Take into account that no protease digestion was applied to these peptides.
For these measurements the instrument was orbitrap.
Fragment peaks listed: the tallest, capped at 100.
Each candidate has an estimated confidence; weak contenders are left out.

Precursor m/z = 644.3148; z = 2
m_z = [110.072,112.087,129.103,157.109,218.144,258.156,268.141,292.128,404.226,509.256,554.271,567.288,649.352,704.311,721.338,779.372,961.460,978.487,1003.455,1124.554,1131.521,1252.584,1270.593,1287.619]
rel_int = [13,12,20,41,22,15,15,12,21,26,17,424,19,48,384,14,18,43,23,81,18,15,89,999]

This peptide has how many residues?
Residues: 10.

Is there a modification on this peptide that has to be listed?
Modifications to report: none.

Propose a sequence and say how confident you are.
RQHSPDTRQY (firm, 99%)

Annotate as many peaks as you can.
y4 at 567.288, y6 at 779.372, y8 at 1003.455, y9 at 1131.521, b4 at 509.256, b6 at 721.338, b8 at 978.487, y2-H2O at 292.128, b2-NH3 at 268.141, b6-NH3 at 704.311, b8-NH3 at 961.460, precursor at 1287.619, int(TR) at 258.156, imm. H at 110.072, imm. R-NH3 at 112.087

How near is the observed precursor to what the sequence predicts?
The calculated m/z comes out at 644.3131, for an error of +2.7 ppm.

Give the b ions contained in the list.
b4, b6 and b8.

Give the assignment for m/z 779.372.
The m/z 779.372 peak is y6, meaning the last 6 residues (PDTRQY), charge 1+.

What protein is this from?
Membrane-associated guanylate kinase, WW and PDZ domain-containing protein 2 (MAGI2, Q86UL8), residues 1123 to 1132.